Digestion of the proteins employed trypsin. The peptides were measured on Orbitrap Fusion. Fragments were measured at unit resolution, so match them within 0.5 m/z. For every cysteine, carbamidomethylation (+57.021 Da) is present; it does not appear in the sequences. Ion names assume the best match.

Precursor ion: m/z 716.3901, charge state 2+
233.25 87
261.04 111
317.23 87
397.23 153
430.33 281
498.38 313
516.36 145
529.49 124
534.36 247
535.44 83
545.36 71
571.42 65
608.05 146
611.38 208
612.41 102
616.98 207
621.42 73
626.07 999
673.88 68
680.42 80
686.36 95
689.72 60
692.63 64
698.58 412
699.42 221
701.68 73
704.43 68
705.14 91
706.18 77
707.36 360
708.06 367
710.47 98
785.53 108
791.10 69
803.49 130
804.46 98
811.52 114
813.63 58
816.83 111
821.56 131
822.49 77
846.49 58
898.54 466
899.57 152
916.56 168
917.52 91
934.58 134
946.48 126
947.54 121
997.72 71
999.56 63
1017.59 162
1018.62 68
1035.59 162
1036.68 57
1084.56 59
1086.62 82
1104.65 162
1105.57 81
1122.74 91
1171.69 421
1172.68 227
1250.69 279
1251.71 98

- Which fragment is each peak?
  m/z 233.25: a2
m/z 397.23: y3
m/z 498.38: y4
m/z 516.36: b5-H2O
m/z 534.36: b5
m/z 535.44: b5+i
m/z 611.38: y5
m/z 612.41: y5+i
m/z 621.42: b6
m/z 626.07: b12(2+)
m/z 704.43: b7-H2O
m/z 707.36: prec-H2O(2+)
m/z 710.47: y6
m/z 803.49: b8-H2O
m/z 811.52: y7
m/z 821.56: b8
m/z 822.49: b8+i
m/z 898.54: y8
m/z 899.57: y8+i
m/z 916.56: b9-H2O
m/z 917.52: b9-H2O+i
m/z 934.58: b9
m/z 997.72: y9
m/z 1017.59: b10-H2O
m/z 1035.59: b10
m/z 1036.68: b10+i
m/z 1084.56: y10
m/z 1104.65: b11-H2O
m/z 1105.57: b11-H2O+i
m/z 1122.74: b11
m/z 1171.69: y11
m/z 1172.68: y11+i
m/z 1250.69: b12
m/z 1251.71: b12+i

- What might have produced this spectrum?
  {"FLSSVSTVLTSKY": 0.99}

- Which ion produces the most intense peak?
  Assignment for m/z 626.07: b12(2+), i.e. the first 12 residues (FLSSVSTVLTSK), charge 2+.